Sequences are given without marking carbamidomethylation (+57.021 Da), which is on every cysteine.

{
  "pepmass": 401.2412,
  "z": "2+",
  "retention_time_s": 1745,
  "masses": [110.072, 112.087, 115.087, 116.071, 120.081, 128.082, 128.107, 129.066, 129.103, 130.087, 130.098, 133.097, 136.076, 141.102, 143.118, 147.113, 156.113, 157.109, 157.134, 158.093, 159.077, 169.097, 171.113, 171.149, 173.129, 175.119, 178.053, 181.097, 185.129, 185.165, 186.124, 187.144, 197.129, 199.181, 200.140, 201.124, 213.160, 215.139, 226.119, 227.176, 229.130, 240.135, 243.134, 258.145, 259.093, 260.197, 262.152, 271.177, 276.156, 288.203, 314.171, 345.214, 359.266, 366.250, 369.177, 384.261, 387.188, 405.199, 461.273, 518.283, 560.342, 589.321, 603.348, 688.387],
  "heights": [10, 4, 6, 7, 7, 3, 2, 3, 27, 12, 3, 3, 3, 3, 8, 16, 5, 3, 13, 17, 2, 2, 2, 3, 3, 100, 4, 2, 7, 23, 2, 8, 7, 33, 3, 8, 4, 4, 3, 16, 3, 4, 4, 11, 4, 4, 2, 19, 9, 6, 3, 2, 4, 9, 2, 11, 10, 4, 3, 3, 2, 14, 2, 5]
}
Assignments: 147.113 is y1, 276.156 is y2, 405.199 is y3, 518.283 is y4, 589.321 is y5, 688.387 is y6, 213.160 is b2, 129.103 is y1-H2O, 130.087 is y1-NH3, 258.145 is y2-H2O, 387.188 is y3-H2O, 185.165 is a2, 314.171 is internal ALE
Putative peptide: IVALEEK (98%)
Molecular formula: C36H64N8O12
Monoisotopic mass: 800.4644 Da
Explained intensity: 26%
Bond coverage: 6 of 6
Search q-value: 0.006
Observed mass: 800.468 Da
Order not fixed by the main ion series: none

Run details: The analysed material came from Mus musculus. Sample details: strain: C57BL/6J; material: isolated lung alveolar type 2 cells; genotype: wild type (WT/CreERT). Protein cleavage by trypsin. Note that the data were acquired on Q Exactive HF with HCD fragmentation.